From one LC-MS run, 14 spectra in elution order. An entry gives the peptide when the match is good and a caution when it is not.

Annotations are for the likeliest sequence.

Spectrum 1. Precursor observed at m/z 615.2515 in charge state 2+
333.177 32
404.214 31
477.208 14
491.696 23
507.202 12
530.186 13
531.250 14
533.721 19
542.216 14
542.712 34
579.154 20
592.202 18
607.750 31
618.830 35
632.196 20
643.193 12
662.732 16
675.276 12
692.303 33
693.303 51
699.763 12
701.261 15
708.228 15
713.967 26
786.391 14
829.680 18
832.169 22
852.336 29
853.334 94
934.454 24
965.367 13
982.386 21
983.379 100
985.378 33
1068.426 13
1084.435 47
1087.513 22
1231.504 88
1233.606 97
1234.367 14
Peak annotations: 333.177 y3, 404.214 y4, 692.303 y6, 852.336 y7, 675.276 y6-NH3
Sequences that fit:
* FTEC[Carbamidomethyl]C[Carbamidomethyl]QAADK, probability 80%
* something unlisted, probability 20%
Neutral mass: 1228.488 Da

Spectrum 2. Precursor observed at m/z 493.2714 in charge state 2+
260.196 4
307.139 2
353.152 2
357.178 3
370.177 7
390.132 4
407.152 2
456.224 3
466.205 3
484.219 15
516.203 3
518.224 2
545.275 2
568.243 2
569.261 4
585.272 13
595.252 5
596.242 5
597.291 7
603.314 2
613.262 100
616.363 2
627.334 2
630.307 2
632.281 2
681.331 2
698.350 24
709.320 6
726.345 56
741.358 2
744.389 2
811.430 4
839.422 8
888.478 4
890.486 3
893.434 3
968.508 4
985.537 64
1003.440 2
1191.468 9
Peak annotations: 260.196 y2, 484.219 b4, 613.262 b5, 726.345 b6, 839.422 b7, 370.177 b3-NH3, 466.205 b4-H2O, 595.252 b5-H2O, 596.242 b5-NH3, 709.320 b6-NH3, 456.224 a4, 698.350 a6, 811.430 a7, 985.537 parent
Sequences that fit:
* TERD[Dehydrated]ELLK, probability 35%
* T[Dehydrated]ERDELLK, probability 35%
* TE[Dehydrated]RDELLK, probability 20%
Source protein: Programmed cell death 6-interacting protein (PDCD6IP, Q8WUM4)
Residues: 700-707
Organism: Homo sapiens
Neutral mass: 984.528 Da

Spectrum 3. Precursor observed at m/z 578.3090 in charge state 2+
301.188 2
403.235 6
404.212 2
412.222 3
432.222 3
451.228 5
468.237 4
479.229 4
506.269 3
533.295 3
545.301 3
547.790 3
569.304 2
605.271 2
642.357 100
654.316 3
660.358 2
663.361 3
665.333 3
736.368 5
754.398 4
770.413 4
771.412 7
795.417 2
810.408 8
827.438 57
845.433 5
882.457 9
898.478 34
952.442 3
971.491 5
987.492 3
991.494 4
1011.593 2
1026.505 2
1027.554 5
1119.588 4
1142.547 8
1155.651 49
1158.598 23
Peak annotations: 432.222 y3, 545.301 y4, 642.357 y5, 770.413 y6, 827.438 y7, 898.478 y8, 810.408 y7-NH3, 569.304 parent-H2O(2+)
Sequences that fit:
* GSLAGQPLQER, probability 99%
Precursor error: -0.8 ppm
Source protein: Apolipoprotein E (APOE, P02649)
Residues: 214-224
Organism: Homo sapiens
Neutral mass: 1154.603 Da
Residues whose order the peaks leave open: G1-L3, Q9-R11

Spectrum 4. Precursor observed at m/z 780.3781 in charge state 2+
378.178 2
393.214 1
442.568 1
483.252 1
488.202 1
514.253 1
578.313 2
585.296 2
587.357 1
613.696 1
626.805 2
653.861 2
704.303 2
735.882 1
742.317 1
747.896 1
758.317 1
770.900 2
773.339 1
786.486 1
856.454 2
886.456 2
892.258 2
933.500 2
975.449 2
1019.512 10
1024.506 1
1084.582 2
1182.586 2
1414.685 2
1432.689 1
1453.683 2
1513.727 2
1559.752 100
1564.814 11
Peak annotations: 378.178 y3, 704.303 y5, 975.449 y8, 585.296 b5, 856.454 b8, 1019.512 b9, 1182.586 b10, 1559.752 parent
Sequences that fit:
* LRAEDTAVYYC[Carbamidomethyl]AK, probability 70%
* something unlisted, probability 30%
Neutral mass: 1558.742 Da

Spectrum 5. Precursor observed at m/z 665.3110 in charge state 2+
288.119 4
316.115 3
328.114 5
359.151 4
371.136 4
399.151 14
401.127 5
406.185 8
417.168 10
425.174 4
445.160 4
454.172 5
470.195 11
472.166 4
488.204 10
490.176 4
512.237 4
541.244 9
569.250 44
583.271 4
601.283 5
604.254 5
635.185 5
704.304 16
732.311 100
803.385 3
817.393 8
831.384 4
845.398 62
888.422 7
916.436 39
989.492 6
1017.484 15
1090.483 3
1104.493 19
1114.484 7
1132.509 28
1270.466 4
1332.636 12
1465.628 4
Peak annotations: no ion series assigned
Sequences that fit: no confident match
Neutral mass: 1328.607 Da

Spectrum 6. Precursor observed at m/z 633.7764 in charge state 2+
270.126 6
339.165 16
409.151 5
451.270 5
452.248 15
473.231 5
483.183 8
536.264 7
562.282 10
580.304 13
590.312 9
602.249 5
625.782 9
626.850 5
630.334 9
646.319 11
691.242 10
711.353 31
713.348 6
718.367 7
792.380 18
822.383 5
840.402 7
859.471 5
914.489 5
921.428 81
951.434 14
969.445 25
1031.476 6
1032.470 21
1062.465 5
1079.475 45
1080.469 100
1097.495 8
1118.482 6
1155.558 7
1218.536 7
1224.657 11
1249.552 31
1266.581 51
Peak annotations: 451.270 y3, 580.304 y4, 711.353 y5, 840.402 y6, 969.445 y7, 1080.469 y8, 822.383 y6-H2O, 951.434 y7-H2O, 1062.465 y8-H2O, 409.151 b3-H2O, 270.126 a2
Sequences that fit:
* WQ[Ammonia-loss]EEMELYR, probability 75%
* something unlisted, probability 25%
Neutral mass: 1265.538 Da

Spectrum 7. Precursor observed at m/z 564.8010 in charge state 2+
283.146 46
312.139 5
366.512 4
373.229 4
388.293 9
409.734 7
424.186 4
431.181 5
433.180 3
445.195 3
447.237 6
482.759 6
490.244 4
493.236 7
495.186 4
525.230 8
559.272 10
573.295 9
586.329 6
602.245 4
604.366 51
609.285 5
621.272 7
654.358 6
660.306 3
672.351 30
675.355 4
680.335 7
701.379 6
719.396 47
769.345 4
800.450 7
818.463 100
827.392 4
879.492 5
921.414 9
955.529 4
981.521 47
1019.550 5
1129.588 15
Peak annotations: 388.293 y3, 604.366 y5, 719.396 y6, 818.463 y7, 409.734 y7(2+), 981.521 y8, 525.230 b4, 701.379 y6-H2O, 800.450 y7-H2O, 482.759 y8-NH3(2+), 283.146 a2
Sequences that fit:
* FYVDSEKLK, probability 99%
Precursor error: +1.0 ppm
Source protein: Complement component C7 (C7, P10643)
Residues: 317-325
Organism: Homo sapiens
Neutral mass: 1127.587 Da
Residues whose order the peaks leave open: S5-E6, K7-K9

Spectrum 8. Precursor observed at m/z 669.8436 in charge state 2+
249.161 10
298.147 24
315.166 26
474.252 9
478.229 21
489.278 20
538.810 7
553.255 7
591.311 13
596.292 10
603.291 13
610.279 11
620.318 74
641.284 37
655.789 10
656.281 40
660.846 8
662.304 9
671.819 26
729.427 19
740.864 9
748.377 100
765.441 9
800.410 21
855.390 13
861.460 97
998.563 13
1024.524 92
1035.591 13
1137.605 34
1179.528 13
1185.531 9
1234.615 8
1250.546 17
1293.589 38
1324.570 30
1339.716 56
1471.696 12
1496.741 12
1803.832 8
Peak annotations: 489.278 y4, 620.318 y5, 748.377 y6, 861.460 y7, 1024.524 y8, 1137.605 y9, 315.166 b3, 478.229 b4, 591.311 b5, 603.291 y5-NH3, 660.846 parent-H2O(2+)
Sequences that fit:
* NSLYLQMNSLR, probability 65%
* NTVYLQMNSLR, probability 20%
Neutral mass: 1337.673 Da

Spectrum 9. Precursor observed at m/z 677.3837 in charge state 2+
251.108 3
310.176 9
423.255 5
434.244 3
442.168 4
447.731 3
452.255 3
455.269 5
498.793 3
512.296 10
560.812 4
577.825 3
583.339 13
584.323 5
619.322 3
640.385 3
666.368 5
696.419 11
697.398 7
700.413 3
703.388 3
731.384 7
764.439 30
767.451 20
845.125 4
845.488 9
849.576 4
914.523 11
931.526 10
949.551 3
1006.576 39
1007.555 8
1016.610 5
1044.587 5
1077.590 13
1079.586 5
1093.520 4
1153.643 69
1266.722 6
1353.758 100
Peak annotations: 310.176 y2, 423.255 y3, 764.439 y6, 949.551 y8, 1006.576 y9, 1153.643 y10, 1266.722 y11, 1044.587 b10, 1353.758 parent, 455.269 PMII internal
Sequences that fit:
* SLFGGKPMIIYK, probability 99%
Precursor error: +0.2 ppm
Source protein: Gelsolin (GSN, P06396)
Residues: 537-548
Organism: Homo sapiens
Neutral mass: 1352.753 Da
Residues whose order the peaks leave open: G5-K6, P7-I9, Y11-K12

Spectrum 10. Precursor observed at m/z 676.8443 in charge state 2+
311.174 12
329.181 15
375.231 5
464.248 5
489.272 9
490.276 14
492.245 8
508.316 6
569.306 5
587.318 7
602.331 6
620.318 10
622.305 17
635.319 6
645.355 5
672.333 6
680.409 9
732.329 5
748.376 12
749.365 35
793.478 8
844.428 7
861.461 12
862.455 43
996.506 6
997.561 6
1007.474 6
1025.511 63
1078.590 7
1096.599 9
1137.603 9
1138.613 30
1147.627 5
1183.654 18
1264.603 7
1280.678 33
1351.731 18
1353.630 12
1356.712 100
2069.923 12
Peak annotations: 375.231 y3, 489.272 y4, 620.318 y5, 748.376 y6, 861.461 y7, 1137.603 y9, 569.306 y9(2+), 329.181 b3, 492.245 b4, 844.428 y7-NH3, 1007.474 y8-NH3, 311.174 b3-H2O, 587.318 b5-H2O
Sequences that fit:
* NTLYLQMNS[Formyl]LK, probability 80%
* NTLYLQMNSLK[Formyl], probability 10%
Source protein: Immunoglobulin heavy variable 3-15 (IGHV3-15, A0A0B4J1V0)
Residues: 98-108
Organism: Homo sapiens
Neutral mass: 1351.674 Da

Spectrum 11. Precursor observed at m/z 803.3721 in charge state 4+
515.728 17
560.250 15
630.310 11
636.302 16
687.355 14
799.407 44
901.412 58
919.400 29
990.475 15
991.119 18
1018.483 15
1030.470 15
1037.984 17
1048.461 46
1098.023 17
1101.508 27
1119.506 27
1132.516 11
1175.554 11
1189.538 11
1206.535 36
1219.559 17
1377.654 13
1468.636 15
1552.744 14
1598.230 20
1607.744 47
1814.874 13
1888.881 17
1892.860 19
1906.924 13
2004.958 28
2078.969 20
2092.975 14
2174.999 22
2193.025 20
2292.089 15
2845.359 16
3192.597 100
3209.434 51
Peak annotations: 1048.461 y9, 1119.506 y10, 560.250 y10(2+), 1206.535 y11, 1892.860 y17, 2078.969 y19, 2193.025 y20, 919.400 b7, 1018.483 b8, 1132.516 b9, 1219.559 b10, 2004.958 b17, 2292.089 b20, 901.412 y8-H2O, 1030.470 y9-H2O, 515.728 y9-H2O(2+), 1101.508 y10-H2O, 2174.999 y20-H2O, 1888.881 b16-NH3, 1037.984 b18-NH3(2+), 990.475 a8
Sequences that fit:
* LKC[Carbamidomethyl]DEWSVNSVGKIEC[Carbamidomethyl]VSAET[Dehydrated]TEDC[Carbamidomethyl]IAK, probability 10%
* LKC[Carbamidomethyl]DEWSVNSVGKIEC[Carbamidomethyl]VSAETT[Dehydrated]EDC[Carbamidomethyl]IAK, probability 10%
* LKC[Carbamidomethyl]DEWSVNSVGKIEC[Carbamidomethyl]VSAETTED[Dehydrated]C[Carbamidomethyl]IAK, probability 10%
* LKC[Carbamidomethyl]DEWSVNSVGKIEC[Carbamidomethyl]VSAETTE[Dehydrated]DC[Carbamidomethyl]IAK, probability 5%
* something unlisted, probability 65%
Neutral mass: 3209.459 Da

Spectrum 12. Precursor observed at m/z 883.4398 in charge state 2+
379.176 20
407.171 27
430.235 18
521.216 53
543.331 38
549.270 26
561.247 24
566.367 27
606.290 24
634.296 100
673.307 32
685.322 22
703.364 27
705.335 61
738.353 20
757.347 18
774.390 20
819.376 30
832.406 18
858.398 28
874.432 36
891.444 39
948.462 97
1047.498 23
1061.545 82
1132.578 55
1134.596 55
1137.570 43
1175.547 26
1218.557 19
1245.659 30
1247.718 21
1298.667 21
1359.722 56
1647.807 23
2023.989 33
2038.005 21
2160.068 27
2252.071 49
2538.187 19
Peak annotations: 543.331 y4, 703.364 y5, 891.444 y7, 948.462 y8, 1061.545 y9, 1132.578 y10, 1245.659 y11, 1359.722 y12, 407.171 b2, 521.216 b3, 634.296 b4, 705.335 b5, 858.398 b7-NH3, 379.176 a2, 874.432 parent-H2O(2+)
Sequences that fit:
* [Carbamidomethyl]-WYNLAIGSTC[Carbamidomethyl]PWLK, probability 75%
* something unlisted, probability 25%
Neutral mass: 1764.865 Da

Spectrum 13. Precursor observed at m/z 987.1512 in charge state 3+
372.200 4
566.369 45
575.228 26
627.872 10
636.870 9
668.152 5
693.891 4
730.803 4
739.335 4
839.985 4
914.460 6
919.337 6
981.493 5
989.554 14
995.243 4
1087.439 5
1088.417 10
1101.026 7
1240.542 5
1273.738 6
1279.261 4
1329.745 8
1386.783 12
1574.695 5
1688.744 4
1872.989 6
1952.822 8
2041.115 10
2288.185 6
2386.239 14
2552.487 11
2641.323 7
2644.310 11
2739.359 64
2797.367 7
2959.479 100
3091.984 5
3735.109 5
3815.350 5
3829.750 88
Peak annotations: 566.369 y5, 636.870 y11(2+), 1329.745 y12, 1386.783 y13, 693.891 y13(2+), 1872.989 y17, 2041.115 y19, 2288.185 y21, 2739.359 y25, 575.228 b5, 919.337 b8, 1087.439 b10, 627.872 y11-H2O(2+), 981.493 parent-NH3(3+)
Sequences that fit:
* YGPPC[Carbamidomethyl]PSC[Carbamidomethyl]PAPEFLGGP[Oxidation]SVFLFPPKPK, probability 35%
* something unlisted, probability 65%
Neutral mass: 2958.432 Da

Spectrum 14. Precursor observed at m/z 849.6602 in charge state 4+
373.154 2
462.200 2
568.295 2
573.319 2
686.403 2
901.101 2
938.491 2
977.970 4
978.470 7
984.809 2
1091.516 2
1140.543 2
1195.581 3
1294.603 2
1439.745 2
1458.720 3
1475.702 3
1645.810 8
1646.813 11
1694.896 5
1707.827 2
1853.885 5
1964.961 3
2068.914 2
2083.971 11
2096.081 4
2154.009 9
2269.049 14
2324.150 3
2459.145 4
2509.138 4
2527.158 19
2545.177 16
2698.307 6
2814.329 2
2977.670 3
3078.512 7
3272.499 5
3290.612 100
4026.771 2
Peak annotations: no ion series assigned
Sequences that fit: unknown
Neutral mass: 3394.612 Da

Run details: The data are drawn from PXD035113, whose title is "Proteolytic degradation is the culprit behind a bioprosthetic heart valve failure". Organism(s): Homo sapiens. Leaflet tissue homogenised in T-PER with protease inhibitors, acetone precipitation, urea, DTT/iodoacetamide, trypsin digestion, C18 ZipTip desalting; nanoUHPLC C18 (Bruker Fifteen column), timsTOF Pro DDA-PASEF, positive mode. Protease used: trypsin.